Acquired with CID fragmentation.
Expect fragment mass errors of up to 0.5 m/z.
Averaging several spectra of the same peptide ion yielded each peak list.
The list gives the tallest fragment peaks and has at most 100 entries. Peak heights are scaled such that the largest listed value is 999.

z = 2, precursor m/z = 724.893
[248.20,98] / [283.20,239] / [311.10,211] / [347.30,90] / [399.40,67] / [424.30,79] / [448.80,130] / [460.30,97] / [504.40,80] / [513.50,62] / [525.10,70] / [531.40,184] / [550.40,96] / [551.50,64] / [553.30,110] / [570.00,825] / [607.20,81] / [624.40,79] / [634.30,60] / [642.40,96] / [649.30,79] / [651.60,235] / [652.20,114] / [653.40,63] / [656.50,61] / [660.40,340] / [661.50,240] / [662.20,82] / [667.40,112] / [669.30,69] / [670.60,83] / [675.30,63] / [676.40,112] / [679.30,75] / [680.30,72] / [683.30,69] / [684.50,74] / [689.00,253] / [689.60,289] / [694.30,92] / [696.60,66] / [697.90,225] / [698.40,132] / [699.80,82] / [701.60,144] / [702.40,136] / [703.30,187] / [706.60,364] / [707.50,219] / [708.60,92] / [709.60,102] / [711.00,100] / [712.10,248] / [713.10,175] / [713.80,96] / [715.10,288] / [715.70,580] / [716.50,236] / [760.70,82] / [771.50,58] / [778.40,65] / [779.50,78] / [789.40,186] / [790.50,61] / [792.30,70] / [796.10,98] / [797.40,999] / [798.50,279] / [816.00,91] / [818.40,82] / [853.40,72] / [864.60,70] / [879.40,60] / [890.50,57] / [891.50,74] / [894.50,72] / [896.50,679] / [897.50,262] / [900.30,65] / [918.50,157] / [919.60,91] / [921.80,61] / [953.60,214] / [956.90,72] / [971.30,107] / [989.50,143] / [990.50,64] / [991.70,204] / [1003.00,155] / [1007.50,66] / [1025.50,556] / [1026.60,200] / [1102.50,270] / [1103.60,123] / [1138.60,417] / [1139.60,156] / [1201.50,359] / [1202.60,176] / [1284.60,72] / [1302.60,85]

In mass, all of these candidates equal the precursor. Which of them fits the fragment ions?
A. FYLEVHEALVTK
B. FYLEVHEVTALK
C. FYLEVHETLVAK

A - FYLEVHEALVTK. Matches among the b and y ions: 25 for A, 18 for B and 18 for C.

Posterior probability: 0.99
Fragment ions: y2 at 248.20, y3 at 347.30, y4 at 460.30, y5 at 531.40, y6 at 660.40, y7 at 797.40, y7^2 at 399.40, y8 at 896.50, y8^2 at 448.80, y9 at 1025.50, y10 at 1138.60, y10^2 at 570.00, b2 at 311.10, b3 at 424.30, b4 at 553.30, b5 at 652.20, b6 at 789.40, b7 at 918.50, b8 at 989.50, b9 at 1102.50, b10 at 1201.50, b11 at 1302.60, y7-18 at 779.50, y8-17 at 879.40, y9-18 at 1007.50, b5-18 at 634.30, b7-18 at 900.30, a2 at 283.20, a5 at 624.40, p-18^2 at 715.70, b6 13C at 790.50, y7 13C at 798.50, y8 13C at 897.50, b7 13C at 919.60, b8 13C at 990.50, y9 13C at 1026.60, b9 13C at 1103.60, y10 13C at 1139.60, b10 13C at 1202.60